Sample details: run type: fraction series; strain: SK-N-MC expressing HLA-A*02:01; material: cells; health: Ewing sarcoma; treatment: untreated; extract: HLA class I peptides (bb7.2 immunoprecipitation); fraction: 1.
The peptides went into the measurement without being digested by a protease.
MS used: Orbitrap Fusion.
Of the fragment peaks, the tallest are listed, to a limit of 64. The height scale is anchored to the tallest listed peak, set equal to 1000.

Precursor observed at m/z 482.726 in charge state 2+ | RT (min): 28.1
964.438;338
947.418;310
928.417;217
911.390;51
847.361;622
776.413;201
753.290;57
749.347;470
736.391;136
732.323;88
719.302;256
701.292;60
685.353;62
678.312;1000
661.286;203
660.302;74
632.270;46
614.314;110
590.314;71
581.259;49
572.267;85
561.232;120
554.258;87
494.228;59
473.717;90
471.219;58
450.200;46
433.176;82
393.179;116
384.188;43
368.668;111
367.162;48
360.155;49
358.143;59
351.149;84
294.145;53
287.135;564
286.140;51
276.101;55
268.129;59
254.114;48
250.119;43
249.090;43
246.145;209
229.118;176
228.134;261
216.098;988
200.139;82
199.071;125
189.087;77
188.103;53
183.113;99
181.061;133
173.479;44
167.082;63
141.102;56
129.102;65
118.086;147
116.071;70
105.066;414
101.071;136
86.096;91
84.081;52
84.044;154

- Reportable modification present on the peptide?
  The answer is yes: oxidation on M7.

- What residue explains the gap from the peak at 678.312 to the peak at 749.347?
  Difference 71.035, in line with alanine (A) (residue mass 71.037).

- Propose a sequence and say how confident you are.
  SQAPSTM[Oxidation]QV - 99%

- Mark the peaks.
  118.086 y1, 246.145 y2, 393.179 y3, 494.228 y4, 581.259 y5, 678.312 y6, 749.347 y7, 216.098 b2, 287.135 b3, 384.188 b4, 471.219 b5, 572.267 b6, 719.302 b7, 847.361 b8, 228.134 y2-H2O, 229.118 y2-NH3, 614.314 y6-CH4SO, 660.302 y6-H2O, 661.286 y6-NH3, 685.353 y7-CH4SO, 732.323 y7-NH3, 199.071 b2-NH3, 367.162 b4-NH3, 554.258 b6-H2O, 701.292 b7-H2O, 188.103 a2, 473.717 precursor-H2O++, 964.438 precursor, 189.087 internal ST, 249.090 internal TM[Oxidation], 268.129 internal PST-H2O, 276.101 internal M[Oxidation]Q, 286.140 internal PST, 433.176 internal PSTM[Oxidation], 561.232 internal PSTM[Oxidation]Q, 84.044 imm Q-NH3, 101.071 imm Q

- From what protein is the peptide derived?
  Serum response factor (SRF, P11831), residues 435 to 443.

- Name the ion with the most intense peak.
  Ion y6 is the peak at m/z 678.312: the last 6 residues (PSTMQV), charge 1+.